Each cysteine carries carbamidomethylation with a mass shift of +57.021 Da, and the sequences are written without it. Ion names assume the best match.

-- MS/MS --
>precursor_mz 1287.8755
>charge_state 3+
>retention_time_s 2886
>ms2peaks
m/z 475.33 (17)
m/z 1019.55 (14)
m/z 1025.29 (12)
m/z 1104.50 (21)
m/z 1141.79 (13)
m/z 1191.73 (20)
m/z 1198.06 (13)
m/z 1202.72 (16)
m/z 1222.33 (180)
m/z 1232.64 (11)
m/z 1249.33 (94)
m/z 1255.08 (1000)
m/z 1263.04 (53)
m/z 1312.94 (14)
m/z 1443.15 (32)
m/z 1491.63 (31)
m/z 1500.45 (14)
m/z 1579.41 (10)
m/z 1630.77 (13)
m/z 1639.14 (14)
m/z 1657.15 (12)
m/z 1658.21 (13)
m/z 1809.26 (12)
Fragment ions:
| m/z | ion |
|---|---|
| 475.33 | y5 |
| 1443.15 | y27^2 |
| 1491.63 | y28-H2O^2 |
| 1104.50 | y31-H3PO4^3 |
| 1255.08 | p-H3PO4^3 |
Leading candidate: [+42.0106]-S[+79.9663]QDT[+79.9663]EVDMKDVELNELEPEKQPMNAADGAAAGEK
Certainty: uncertain
Observed mass: 3860.605 Da

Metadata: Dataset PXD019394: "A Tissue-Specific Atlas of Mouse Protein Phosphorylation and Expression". Species: Mus musculus. Recorded for this sample: run type: fraction series; material: testis; extract: phosphopeptides, SCX-IMAC enrichment; fraction: 4. Enzyme: trypsin. Instrument: LTQ Orbitrap; fragmentation: CID. Fragments were measured at unit resolution, so match them within 0.5 m/z.